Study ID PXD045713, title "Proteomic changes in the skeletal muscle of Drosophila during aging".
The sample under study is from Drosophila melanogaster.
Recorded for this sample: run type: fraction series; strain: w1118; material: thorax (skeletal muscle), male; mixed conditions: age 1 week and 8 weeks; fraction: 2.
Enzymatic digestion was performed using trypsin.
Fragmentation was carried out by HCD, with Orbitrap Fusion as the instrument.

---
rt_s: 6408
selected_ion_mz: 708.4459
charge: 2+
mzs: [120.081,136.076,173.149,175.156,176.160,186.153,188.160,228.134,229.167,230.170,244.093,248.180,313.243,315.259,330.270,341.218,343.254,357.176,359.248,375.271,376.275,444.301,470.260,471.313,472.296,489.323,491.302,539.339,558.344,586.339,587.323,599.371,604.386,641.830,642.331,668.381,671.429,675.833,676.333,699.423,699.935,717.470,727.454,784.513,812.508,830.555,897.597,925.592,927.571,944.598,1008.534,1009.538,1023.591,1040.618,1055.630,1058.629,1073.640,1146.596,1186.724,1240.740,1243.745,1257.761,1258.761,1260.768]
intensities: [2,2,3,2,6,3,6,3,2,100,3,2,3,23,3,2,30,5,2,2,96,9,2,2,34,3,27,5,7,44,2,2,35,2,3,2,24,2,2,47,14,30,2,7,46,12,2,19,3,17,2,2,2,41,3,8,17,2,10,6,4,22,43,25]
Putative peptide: [TMT6plex]-LENLLLDK[TMT6plex]
Match probability: 0.99
Other candidates: none
Mods: a TMT 6/10/11-plex tag on the N-terminus and a TMT 6/10/11-plex tag on K8
Chemical formula: C59[13C]8H116N12[15N]2O18
Calculated mass: 1414.8801 Da
Error: -2.0 ppm
Matched intensity: 79%
Bonds covered: 7 of 7
Neutral mass: 1414.877 Da
Order taken from the database: none
Identified fragments: [(230.17, "whole tag"), (376.28, "y1"), (699.42, "b4"), (812.51, "b5"), (586.34, "b3"), (1040.62, "b7"), (604.39, "y3"), (472.30, "b2"), (717.47, "y4"), (343.25, "b1"), (491.30, "y2"), (671.43, "a4"), (315.26, "a1"), (925.59, "b6"), (1073.64, "y7"), (944.60, "y6"), (699.94, "parent-NH3^2+"), (830.56, "y5"), (444.30, "a2"), (558.34, "a3"), (784.51, "a5"), (357.18, "int ENL"), (1055.63, "y7-H2O"), (228.13, "int NL"), (927.57, "y6-NH3"), (244.09, "int EN"), (470.26, "int ENLL"), (1023.59, "b7-NH3"), (897.60, "a6"), (359.25, "y1-NH3"), (341.22, "int NLL")]